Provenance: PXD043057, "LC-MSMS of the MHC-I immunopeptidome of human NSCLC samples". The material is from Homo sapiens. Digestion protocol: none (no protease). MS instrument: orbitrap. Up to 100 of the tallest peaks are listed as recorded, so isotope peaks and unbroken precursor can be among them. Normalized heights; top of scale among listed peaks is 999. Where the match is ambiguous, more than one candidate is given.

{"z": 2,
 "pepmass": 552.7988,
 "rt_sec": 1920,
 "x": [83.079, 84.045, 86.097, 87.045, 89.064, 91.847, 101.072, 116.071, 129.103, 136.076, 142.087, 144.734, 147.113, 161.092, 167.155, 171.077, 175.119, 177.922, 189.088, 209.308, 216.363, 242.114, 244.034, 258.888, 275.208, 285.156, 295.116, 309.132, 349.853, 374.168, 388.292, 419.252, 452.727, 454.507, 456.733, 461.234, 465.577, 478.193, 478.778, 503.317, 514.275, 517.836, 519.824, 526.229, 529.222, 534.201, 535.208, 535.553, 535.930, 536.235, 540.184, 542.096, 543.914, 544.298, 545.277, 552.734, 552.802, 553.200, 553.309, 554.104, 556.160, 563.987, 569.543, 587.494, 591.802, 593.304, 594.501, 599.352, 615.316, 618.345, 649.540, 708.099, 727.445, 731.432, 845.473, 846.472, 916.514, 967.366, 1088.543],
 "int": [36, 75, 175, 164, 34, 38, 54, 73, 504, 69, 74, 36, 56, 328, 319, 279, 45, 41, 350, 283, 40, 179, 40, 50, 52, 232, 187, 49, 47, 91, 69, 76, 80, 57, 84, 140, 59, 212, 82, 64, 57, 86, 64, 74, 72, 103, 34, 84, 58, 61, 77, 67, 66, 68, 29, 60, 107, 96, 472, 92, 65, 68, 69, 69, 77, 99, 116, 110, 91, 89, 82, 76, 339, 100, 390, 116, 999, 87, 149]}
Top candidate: STANIDDLKK
Estimated confidence: 0.99
Calculated mass: 1103.5823 Da | Mass error: +0.7 ppm | Intensity explained: 40% | Backbone bonds with an ion: 8 of 9 | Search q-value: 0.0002 | Species: Homo sapiens | Measured neutral mass: 1103.583 Da
Marked peaks: 86.097 [imm(L/I)] | 129.103 [y1-H2O] | 147.113 [y1] | 161.092 [a2] | 171.077 [b2-H2O] | 189.088 [b2] | 242.114 [b3-H2O] | 275.208 [y2] | 374.168 [b4] | 388.292 [y3] | 503.317 [y4] | 552.802 [precursor^2] | 618.345 [y5] | 731.432 [y6] | 845.473 [y7] | 846.472 [y7 13C] | 916.514 [y8]